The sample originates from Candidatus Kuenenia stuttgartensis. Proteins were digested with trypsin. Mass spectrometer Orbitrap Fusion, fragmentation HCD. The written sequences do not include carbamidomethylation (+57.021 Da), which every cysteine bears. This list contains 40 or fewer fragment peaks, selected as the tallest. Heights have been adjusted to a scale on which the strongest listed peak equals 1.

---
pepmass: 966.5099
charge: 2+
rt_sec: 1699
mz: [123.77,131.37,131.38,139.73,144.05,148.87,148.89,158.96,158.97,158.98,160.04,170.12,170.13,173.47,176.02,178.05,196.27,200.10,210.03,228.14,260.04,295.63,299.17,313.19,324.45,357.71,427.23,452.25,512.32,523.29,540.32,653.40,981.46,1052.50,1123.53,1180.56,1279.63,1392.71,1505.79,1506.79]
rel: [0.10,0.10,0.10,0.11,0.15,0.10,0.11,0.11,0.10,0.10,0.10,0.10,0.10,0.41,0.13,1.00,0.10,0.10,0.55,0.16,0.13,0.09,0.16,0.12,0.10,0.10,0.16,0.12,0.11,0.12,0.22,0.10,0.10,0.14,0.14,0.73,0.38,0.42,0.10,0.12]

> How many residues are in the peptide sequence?
Its length is 19 residues.

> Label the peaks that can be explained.
981.46 y8, 1052.50 y9, 1123.53 y10, 1180.56 y11, 1279.63 y12, 1392.71 y13, 1505.79 y14, 228.14 b3, 299.17 b4, 427.23 b5, 540.32 b6, 653.40 b7, 523.29 b6-NH3, 512.32 a6, 200.10 int. GAA, 313.19 int. IAQ, 1506.79 y14 isotope

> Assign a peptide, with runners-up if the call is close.
GGIAQILVGAATESEMKEK
Confidence: 0.99

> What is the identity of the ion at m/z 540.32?
m/z 540.32, ion b6, the first 6 residues (GGIAQI), charge 1+.

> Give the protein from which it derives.
Chaperonin GroEL (groEL_3, A0A2C9CFG1, Kuenenia stuttgartiensis), residues 373 to 391 (other genes whose proteins hold it: 1).

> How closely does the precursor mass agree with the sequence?
The calculated value is m/z 966.5090, and the resulting error is +1.0 ppm.

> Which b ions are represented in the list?
b3, b4, b5, b6 and b7.